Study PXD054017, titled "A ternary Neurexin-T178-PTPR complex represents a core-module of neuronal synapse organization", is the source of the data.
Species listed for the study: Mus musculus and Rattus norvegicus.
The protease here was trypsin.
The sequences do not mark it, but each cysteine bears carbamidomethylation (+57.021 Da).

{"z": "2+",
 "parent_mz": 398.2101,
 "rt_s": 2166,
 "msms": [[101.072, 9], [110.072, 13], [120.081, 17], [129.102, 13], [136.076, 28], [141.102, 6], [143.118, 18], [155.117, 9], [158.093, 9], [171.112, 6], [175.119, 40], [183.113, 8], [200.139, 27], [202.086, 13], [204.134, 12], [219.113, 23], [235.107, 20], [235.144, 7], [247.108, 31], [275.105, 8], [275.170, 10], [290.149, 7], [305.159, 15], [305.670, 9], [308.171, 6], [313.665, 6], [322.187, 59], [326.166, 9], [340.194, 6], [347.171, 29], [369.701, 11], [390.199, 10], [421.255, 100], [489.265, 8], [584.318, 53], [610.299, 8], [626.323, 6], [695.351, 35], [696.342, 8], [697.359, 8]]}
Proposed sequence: GAT(-h2o)YVFR (85%) or another sequence or form (15%)
Formula: C38H54N10O9 | Theoretical neutral mass: 794.4075 Da | Intensity explained: 55% | Precursor neutral mass: 794.406 Da | Order not fixed by the main ion series: A2-T3
Matched peaks: 101.072 is a2, 120.081 is immonium F, 136.076 is immonium Y, 158.093 is y1-NH3, 175.119 is y1, 219.113 is T(-h2o)Y-CO internal, 247.108 is T(-h2o)Y internal, 305.159 is y2-NH3, 322.187 is y2, 369.701 is y6^2+, 421.255 is y3, 584.318 is y4